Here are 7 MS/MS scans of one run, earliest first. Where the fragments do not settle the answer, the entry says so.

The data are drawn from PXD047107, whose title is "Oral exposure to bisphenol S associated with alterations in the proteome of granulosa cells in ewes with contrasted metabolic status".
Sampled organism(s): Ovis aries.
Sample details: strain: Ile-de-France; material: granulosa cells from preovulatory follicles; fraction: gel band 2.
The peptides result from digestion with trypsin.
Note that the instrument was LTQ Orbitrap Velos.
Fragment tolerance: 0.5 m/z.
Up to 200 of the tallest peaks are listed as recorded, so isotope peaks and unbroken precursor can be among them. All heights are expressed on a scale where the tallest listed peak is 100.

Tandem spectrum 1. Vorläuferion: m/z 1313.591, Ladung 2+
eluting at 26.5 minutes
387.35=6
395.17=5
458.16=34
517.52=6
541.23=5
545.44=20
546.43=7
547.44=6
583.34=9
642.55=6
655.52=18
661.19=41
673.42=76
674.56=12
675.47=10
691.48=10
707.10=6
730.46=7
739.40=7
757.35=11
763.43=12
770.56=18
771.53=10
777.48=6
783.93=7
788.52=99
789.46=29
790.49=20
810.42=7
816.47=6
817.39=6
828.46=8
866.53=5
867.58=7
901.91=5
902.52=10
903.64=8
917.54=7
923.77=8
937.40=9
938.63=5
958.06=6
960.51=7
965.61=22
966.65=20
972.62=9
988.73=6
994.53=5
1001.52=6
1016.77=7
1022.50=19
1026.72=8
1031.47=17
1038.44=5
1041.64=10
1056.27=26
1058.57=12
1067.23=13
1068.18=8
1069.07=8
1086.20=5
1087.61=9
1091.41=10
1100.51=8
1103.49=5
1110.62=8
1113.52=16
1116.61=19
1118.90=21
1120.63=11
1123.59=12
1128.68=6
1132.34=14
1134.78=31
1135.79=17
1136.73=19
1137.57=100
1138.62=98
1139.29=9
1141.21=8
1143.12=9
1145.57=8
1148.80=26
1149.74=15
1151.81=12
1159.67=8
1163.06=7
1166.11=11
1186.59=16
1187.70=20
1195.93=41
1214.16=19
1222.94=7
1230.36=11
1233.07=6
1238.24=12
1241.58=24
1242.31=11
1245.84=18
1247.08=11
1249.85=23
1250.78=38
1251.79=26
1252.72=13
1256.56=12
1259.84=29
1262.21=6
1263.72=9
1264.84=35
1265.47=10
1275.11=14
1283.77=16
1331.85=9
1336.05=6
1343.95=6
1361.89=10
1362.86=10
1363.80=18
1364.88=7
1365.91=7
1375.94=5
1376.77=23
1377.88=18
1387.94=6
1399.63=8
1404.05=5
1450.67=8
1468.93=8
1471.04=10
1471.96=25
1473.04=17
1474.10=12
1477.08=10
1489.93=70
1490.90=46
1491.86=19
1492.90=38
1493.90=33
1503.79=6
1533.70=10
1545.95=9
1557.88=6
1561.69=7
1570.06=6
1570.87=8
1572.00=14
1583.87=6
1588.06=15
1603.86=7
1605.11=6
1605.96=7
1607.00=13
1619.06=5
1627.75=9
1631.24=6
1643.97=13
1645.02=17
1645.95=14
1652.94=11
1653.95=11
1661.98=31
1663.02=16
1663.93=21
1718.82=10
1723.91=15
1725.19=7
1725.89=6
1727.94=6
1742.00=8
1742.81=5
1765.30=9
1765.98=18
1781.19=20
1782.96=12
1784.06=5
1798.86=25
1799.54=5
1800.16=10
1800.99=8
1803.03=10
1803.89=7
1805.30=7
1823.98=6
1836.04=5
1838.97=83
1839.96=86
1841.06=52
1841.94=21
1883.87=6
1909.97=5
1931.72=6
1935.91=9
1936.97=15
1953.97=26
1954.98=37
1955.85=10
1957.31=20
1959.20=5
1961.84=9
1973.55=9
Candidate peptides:
#1 VHKE[Methyl]C[Carbamidomethyl]C[Carbamidomethyl]HGDLLEC[Carbamidomethyl]ADDRADLAK, probability 50%
#2 VHK[Methyl]EC[Carbamidomethyl]C[Carbamidomethyl]HGDLLEC[Carbamidomethyl]ADDRADLAK, probability 35%
The site of the modification is ambiguous.
Peak identities for the leading candidate: y5 = 517.52; y6 = 673.42; y6 isotope = 674.56; y7-H2O = 770.56; y7-H2O isotope = 771.53; y7 = 788.52; y7 isotope = 789.46; b6-H2O = 810.42; b6 = 828.46; b7 = 965.61; a8 = 994.53; b8 = 1022.50; b9-NH3 = 1120.63; y10 = 1134.78; y10 isotope = 1135.79; b9 = 1137.57; y20^2 = 1195.93; b10 = 1250.78; b10 isotope = 1251.79; y11 = 1263.72; b11 = 1363.80; b11 isotope = 1364.88; y12 = 1376.77; y12 isotope = 1377.88; y13 = 1489.93; y13 isotope = 1490.90; b12 = 1492.90; b12 isotope = 1493.90; y15-H2O = 1643.97; b13 = 1652.94; b13 isotope = 1653.95; y15 = 1661.98; y15 isotope = 1663.02; b14 = 1723.91; y16 = 1798.86; b15 = 1838.97; b15 isotope = 1839.96; b16-H2O = 1935.91; b16-NH3 = 1936.97; b16 = 1953.97; b16 isotope = 1954.98

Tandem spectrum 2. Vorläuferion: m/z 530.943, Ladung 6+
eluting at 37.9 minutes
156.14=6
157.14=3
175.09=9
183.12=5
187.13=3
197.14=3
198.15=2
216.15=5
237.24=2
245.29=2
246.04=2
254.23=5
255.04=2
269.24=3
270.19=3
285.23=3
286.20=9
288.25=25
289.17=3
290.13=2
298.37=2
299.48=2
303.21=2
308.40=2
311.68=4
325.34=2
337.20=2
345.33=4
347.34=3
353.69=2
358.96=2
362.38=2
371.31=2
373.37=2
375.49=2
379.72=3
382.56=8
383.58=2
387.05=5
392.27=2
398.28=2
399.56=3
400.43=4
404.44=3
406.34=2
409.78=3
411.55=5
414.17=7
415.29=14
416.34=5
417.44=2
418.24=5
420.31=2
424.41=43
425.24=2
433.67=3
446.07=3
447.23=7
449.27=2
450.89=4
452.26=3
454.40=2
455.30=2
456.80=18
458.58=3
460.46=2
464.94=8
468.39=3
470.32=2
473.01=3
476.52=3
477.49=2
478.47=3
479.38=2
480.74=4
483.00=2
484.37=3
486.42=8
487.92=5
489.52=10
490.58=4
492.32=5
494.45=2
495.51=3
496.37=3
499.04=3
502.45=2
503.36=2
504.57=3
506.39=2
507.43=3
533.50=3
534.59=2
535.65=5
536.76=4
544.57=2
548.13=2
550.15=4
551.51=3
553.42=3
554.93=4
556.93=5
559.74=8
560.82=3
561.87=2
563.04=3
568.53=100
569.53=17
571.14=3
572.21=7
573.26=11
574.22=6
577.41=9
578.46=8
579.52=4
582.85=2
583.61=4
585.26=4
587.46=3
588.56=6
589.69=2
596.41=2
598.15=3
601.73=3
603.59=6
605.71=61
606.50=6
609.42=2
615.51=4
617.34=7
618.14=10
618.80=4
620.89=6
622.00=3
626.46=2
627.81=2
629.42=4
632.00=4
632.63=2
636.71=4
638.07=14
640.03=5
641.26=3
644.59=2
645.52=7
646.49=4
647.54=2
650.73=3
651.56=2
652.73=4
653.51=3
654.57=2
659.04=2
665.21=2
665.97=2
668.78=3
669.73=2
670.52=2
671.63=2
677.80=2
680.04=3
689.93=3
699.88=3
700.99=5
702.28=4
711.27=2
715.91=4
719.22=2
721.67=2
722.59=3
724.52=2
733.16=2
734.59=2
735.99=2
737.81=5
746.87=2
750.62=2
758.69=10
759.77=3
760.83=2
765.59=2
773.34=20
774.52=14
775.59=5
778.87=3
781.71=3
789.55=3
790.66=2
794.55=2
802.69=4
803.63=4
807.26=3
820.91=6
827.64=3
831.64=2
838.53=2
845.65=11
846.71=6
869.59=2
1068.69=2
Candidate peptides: no peptide assigned

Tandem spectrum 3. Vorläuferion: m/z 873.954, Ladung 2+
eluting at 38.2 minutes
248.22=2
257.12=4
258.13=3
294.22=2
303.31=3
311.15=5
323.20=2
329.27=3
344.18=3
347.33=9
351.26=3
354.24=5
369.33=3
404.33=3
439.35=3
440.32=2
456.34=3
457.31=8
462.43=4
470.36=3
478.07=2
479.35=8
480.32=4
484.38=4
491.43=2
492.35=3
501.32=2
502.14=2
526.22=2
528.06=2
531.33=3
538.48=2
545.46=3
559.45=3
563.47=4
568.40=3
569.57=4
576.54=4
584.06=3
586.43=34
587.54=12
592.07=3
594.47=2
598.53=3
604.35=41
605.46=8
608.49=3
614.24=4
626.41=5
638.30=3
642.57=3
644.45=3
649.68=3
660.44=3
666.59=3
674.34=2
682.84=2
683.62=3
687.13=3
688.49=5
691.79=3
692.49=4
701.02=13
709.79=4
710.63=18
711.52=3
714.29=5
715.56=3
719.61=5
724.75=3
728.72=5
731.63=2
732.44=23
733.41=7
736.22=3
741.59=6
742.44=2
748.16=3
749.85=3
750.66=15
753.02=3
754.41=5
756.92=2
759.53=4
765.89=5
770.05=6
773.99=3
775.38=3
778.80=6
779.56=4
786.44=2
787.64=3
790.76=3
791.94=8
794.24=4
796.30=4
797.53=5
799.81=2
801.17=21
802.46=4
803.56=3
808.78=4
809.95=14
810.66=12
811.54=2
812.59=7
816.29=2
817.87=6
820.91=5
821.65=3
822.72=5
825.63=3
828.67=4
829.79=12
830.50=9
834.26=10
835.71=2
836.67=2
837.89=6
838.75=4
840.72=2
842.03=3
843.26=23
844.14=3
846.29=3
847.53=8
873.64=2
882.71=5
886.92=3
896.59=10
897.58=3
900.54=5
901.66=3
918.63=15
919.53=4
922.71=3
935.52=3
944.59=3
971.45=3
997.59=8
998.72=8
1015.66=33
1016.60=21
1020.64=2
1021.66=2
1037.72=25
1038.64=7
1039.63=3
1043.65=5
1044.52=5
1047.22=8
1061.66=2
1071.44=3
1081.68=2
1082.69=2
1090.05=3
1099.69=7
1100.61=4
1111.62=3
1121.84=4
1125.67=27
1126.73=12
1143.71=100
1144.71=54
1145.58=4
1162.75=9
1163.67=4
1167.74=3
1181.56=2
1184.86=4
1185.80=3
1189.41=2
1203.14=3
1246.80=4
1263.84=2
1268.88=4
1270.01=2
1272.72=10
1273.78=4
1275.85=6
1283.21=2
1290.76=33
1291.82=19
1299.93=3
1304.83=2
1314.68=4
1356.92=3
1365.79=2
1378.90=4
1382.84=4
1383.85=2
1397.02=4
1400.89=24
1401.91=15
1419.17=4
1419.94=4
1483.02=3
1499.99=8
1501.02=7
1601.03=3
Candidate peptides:
#1 LSQKFPKADFTDVTK, carrying a sodium ion in place of a proton (+21.982 Da) at an undetermined site, probability 90%
Peak identities: y3 = 347.33; y4 = 462.43; y5-H2O = 545.46; y5 = 563.47; a5 = 576.54; b5-H2O = 586.43; b5 = 604.35; b5 isotope = 605.46; b6-H2O = 683.62; b12^2 or y12-H2O^2 = 701.02; y6 = 710.63; y6 isotope = 711.52; b13^2 = 750.66; b14^2 = 801.17; b7-NH3 = 812.59; b7 = 829.79; y7-NH3 = 830.50; y7 = 847.53; b8-H2O = 882.71; y8 = 918.63; y8 isotope = 919.53; b9-NH3 = 1020.64; b9 = 1037.72; b9 isotope = 1038.64; y10-H2O = 1125.67; y10 = 1143.71; y10 isotope = 1144.71; b10-NH3 = 1167.74; b10 = 1184.86; b10 isotope = 1185.80; y11-H2O = 1272.72; y11 = 1290.76; y11 isotope = 1291.82; b12-H2O = 1382.84; b12 = 1400.89; b13 = 1499.99; b13 isotope = 1501.02; b14 = 1601.03

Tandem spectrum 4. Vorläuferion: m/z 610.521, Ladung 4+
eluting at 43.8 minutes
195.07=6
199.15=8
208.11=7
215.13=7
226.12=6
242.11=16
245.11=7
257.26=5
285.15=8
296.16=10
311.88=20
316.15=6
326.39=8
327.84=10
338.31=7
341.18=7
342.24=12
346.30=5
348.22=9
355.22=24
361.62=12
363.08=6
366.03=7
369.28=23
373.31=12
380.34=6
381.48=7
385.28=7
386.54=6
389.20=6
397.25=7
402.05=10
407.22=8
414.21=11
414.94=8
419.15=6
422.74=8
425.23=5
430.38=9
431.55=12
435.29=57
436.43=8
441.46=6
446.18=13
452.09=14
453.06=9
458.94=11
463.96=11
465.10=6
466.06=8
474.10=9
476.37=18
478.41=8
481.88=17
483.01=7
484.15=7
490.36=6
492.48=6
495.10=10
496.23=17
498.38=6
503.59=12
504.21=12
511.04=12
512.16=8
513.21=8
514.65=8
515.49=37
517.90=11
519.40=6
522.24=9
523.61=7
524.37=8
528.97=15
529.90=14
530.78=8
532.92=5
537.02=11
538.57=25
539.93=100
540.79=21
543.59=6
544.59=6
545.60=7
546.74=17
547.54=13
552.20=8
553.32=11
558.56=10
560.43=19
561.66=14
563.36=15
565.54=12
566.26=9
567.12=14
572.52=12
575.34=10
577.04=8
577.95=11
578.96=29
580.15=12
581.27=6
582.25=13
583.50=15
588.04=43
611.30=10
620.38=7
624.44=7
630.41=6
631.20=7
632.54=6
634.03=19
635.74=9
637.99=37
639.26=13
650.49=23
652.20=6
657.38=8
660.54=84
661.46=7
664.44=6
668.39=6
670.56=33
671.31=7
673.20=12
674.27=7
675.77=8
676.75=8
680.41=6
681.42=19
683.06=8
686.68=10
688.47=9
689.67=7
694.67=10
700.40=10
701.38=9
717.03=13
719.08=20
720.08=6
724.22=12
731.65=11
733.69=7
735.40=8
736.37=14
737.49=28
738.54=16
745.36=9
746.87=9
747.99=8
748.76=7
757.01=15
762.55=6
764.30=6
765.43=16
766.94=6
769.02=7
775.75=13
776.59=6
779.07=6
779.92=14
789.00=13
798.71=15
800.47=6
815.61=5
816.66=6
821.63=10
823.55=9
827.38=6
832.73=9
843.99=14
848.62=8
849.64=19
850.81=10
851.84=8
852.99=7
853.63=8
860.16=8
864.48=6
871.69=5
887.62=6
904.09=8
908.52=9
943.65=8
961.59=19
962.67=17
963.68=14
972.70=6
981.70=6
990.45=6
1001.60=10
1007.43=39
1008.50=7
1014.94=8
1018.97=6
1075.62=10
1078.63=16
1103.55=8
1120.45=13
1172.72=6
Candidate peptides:
#1 NGGETSEMYLIQPEDSSKPYR plus a potassium ion in place of a proton (+37.956 Da), site not determined, probability 90%
Peak identities: y2 = 338.31; y3 = 435.29; y3 isotope = 436.43; y9^2 = 539.93; y4 = 563.36; y5 = 650.49; y11^2 = 660.54; b12^2 = 681.42; y12^2 = 717.03; y6 = 737.49; y6 isotope = 738.54; y13^2 = 798.71; y8 = 981.70; b9 = 1007.43; b9 isotope = 1008.50; y9 = 1078.63; b10 = 1120.45

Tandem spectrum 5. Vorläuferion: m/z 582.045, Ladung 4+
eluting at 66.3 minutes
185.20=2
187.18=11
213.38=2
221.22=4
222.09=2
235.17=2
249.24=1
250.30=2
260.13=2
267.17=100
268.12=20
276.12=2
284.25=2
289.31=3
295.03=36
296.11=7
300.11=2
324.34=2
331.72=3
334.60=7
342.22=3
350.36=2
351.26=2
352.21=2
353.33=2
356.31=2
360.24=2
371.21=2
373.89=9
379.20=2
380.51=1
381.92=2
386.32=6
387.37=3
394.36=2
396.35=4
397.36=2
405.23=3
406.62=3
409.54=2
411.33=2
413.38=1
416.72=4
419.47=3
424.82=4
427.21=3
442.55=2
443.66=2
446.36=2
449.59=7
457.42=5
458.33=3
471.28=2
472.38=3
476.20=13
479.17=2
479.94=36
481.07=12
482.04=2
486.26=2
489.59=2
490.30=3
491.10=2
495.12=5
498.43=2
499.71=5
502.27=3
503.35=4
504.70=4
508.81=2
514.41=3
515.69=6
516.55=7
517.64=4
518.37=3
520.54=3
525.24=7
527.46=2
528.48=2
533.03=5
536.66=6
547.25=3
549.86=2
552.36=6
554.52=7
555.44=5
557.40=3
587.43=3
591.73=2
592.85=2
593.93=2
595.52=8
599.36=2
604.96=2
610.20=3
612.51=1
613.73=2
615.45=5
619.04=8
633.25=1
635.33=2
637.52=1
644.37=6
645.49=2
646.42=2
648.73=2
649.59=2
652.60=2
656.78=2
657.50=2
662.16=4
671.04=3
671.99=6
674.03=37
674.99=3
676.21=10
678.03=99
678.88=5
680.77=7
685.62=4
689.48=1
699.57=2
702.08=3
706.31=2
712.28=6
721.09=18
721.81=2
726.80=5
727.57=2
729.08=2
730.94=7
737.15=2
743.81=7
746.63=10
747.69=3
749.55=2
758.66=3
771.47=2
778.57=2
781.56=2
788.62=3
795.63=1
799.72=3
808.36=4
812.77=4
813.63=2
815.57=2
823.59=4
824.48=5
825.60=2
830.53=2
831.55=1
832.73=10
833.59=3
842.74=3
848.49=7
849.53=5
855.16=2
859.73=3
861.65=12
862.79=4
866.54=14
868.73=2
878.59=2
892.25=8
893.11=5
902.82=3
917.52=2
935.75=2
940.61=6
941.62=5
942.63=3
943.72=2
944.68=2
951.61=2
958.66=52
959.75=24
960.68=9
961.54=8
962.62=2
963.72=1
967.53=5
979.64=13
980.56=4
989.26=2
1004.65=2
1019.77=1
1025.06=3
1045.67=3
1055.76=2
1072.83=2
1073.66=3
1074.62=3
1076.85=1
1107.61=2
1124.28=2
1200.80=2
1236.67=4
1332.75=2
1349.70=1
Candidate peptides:
#1 FFTFHADIC[Propionamide]TLPDTEKQIK, probability 75%
Peak identities: a2 = 267.17; y6^2 = 373.89; b3 = 396.35; y8^2 = 479.94; y4 = 516.55; y11^2 = 674.03; y17^3 = 678.03; y6 = 746.63; y6 isotope = 747.69; y7 = 861.65; y7 isotope = 862.79; b7 = 866.54; y15^2 = 892.25; y8 = 958.66; y8 isotope = 959.75; b8 = 979.64; b8 isotope = 980.56

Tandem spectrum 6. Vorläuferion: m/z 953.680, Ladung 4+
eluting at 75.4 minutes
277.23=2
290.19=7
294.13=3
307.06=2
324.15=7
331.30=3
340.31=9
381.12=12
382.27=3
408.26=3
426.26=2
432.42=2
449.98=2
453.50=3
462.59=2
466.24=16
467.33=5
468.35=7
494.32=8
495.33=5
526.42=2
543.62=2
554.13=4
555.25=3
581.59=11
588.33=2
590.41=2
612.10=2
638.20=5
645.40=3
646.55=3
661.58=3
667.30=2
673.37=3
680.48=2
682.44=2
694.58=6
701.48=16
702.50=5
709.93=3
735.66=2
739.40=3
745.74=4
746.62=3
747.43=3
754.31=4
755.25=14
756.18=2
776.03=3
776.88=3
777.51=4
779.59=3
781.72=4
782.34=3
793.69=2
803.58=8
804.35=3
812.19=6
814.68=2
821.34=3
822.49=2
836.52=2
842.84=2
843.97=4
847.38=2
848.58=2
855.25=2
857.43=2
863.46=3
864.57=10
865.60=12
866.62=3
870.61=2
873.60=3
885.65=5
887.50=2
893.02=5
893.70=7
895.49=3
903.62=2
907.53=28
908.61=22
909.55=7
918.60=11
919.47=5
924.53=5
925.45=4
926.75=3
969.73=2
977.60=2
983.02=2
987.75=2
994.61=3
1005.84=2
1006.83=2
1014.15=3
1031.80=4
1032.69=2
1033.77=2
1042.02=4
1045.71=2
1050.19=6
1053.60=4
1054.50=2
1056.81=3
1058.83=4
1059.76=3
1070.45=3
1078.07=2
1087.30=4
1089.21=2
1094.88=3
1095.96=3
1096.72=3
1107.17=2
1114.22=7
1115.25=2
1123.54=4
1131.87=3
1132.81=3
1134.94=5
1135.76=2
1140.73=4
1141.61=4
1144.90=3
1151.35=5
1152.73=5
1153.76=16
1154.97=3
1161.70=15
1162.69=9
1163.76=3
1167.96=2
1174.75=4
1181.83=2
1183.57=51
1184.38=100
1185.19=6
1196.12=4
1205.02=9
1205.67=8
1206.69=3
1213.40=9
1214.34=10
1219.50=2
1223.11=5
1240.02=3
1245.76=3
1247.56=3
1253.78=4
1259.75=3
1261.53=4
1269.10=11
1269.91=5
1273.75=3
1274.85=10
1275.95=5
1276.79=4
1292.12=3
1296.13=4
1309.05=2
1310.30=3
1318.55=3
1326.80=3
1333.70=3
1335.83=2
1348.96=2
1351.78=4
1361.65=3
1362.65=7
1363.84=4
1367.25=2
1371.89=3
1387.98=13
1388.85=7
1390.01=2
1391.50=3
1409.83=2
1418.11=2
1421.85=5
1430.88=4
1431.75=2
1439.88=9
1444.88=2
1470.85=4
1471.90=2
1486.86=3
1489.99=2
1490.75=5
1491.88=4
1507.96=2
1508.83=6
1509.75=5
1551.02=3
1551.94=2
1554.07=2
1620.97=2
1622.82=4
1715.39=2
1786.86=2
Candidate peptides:
#1 RHPYFYAPELLYYANKYNGVFQEC[Carbamidomethyl]C[Carbamidomethyl]QAEDK plus a potassium ion in place of a proton (+37.956 Da), site not determined, probability 90%
Peak identities: b9^2 = 581.59; y5 = 590.41; b5 = 701.48; b5 isotope = 702.50; b6 = 864.57; a7 = 907.53; b7-NH3 = 918.60; b7-NH3 isotope = 919.47; b9 = 1161.70; b9 isotope = 1162.69; b28^3 = 1184.38; y9 = 1205.67; y9 isotope = 1206.69; y19^2 = 1213.40; b10 = 1274.85; b10 isotope = 1275.95; b11 = 1387.98; b11 isotope = 1388.85; b12 = 1551.02; b12 isotope = 1551.94; y13 = 1622.82

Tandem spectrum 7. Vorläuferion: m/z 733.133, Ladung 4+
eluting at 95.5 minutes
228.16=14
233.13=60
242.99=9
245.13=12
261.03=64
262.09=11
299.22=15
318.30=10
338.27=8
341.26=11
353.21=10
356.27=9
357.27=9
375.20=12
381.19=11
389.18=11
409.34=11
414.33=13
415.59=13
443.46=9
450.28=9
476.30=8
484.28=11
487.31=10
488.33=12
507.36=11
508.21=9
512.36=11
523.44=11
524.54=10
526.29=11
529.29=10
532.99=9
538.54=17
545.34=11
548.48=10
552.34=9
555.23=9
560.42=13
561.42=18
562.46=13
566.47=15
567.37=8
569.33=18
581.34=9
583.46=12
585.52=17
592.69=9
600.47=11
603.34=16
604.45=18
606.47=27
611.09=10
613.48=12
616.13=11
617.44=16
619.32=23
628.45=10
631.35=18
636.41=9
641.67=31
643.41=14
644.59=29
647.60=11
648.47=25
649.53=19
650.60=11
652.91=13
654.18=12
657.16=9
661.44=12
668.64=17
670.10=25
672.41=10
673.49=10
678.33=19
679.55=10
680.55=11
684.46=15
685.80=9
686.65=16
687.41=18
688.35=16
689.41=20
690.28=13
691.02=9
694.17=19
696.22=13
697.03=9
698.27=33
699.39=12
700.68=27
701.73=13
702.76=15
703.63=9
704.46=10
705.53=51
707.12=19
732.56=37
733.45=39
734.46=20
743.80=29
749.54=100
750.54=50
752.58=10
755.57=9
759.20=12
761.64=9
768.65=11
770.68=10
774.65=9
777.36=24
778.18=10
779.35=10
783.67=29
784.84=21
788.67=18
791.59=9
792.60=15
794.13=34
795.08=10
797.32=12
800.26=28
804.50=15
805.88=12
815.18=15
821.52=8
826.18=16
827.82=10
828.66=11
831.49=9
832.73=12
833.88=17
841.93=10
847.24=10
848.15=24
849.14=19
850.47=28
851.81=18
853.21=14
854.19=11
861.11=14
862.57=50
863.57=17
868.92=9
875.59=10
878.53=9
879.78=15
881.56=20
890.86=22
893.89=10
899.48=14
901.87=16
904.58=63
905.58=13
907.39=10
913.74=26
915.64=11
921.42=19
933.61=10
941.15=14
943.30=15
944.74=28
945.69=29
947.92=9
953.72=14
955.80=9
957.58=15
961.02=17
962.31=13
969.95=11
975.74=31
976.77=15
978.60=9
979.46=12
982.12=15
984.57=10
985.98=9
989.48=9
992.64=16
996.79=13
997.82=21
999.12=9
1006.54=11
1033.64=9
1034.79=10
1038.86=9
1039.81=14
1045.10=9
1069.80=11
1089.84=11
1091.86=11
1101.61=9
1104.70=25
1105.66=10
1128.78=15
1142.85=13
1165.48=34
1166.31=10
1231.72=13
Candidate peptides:
#1 LFIGGLPNYLNDDQVKELLTSFGPLK + a potassium ion in place of a proton (+37.956 Da) (site open), probability 90%
Peak identities: a2 = 233.13; b2 = 261.03; y3 = 357.27; y4 = 414.33; y5 = 561.42; y6 = 648.47; b7 = 698.27; b7 isotope = 699.39; y7 = 749.54; y7 isotope = 750.54; y8 = 862.57; y8 isotope = 863.57; b16-H2O^2 = 904.58; y9 = 975.74; y9 isotope = 976.77; b18^2 = 1034.79; y10 = 1104.70; y10 isotope = 1105.66; y20^2 = 1165.48